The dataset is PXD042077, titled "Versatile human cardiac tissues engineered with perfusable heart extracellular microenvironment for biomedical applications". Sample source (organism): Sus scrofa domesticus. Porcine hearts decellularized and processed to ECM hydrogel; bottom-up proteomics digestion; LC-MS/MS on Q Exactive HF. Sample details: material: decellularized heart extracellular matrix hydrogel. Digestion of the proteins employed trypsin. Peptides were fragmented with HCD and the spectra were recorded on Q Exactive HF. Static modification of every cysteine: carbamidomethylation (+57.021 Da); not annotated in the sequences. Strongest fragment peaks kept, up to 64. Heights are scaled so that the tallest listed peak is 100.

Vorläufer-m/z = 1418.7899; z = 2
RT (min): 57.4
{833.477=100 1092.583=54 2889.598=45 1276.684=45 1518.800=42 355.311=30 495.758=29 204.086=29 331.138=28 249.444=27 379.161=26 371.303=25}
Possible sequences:
#1 ALGGVGPVDLLVNNAAVALMQPFLEVTK: 0.60
#2 anything else: 0.40
Precursor neutral mass: 2835.565 Da
Annotation: y7 at 833.477; y9 at 1092.583; y11 at 1276.684